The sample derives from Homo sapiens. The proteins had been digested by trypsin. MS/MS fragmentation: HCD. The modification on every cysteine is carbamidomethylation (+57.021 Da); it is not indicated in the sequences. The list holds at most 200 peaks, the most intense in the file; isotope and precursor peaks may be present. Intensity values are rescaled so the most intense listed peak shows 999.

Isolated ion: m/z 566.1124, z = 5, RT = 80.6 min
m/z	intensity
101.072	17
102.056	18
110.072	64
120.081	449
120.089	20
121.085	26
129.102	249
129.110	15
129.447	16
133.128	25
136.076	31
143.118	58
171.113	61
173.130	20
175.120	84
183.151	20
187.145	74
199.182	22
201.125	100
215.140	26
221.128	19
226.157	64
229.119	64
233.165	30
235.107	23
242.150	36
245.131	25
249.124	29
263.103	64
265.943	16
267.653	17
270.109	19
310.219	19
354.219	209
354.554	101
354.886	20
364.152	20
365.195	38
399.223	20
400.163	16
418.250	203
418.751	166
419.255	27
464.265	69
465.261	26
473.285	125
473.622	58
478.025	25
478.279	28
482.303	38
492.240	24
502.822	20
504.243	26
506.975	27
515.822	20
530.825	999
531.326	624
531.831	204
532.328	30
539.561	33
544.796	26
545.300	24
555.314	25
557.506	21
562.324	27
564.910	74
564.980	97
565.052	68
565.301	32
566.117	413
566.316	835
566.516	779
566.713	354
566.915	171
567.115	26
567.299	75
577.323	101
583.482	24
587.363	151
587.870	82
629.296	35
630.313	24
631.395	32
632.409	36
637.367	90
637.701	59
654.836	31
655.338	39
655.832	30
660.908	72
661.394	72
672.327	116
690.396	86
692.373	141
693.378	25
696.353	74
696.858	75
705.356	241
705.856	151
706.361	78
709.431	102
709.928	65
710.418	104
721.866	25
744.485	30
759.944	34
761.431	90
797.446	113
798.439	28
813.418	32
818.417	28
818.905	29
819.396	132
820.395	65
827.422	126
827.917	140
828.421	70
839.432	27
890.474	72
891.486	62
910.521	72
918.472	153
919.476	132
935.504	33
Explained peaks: 102.056 immonium E | 120.081 immonium F | 121.085 immonium F+i | 175.120 y1 | 226.157 int. PK | 235.107 int. DF-CO | 245.131 int. PF | 263.103 int. DF | 354.219 y8^3 | 354.554 y8^3+i | 354.886 y8^3+2i | 364.152 int. FDT | 418.250 y6^2 | 418.751 y6^2+i | 419.255 y6^2+2i | 473.285 y11^3 | 473.622 y11^3+i | 478.279 y3 | 482.303 y7^2 | 506.975 y12^3 | 530.825 y8^2 | 531.326 y8^2+i | 531.831 y8^2+2i | 532.328 y8^2+3i | 566.117 precursor^5 | 566.316 precursor^5+i | 566.516 precursor^5+2i | 566.713 precursor^5+3i | 587.363 y9^2 | 587.870 y9^2+i | 654.836 b11^2 | 655.338 b11^2+i | 660.908 y10^2 | 672.327 b6 | 696.353 b12-H2O^2 | 696.858 b12-H2O^2+i | 705.356 b12^2 | 705.856 b12^2+i | 706.361 b12^2+2i | 709.431 y11^2 | 709.928 y11^2+i | 759.944 y12^2 | 818.417 b14-H2O^2 | 818.905 b14-NH3^2 | 819.396 b7 | 820.395 b7+i | 827.422 b14^2 | 827.917 b14^2+i | 828.421 b14^2+2i | 890.474 a8 | 918.472 b8 | 919.476 b8+i
Candidates:
1) LRAESDFVKFDTPFLPKPLFFRR 99%
Chemical formula: C136H204N34O32
Precursor mass error: -4.4 ppm
Bonds covered: 12 of 22
Protein: Ribosomal RNA processing protein 1 homolog B (RRP1B, Q14684)
Location: 636-658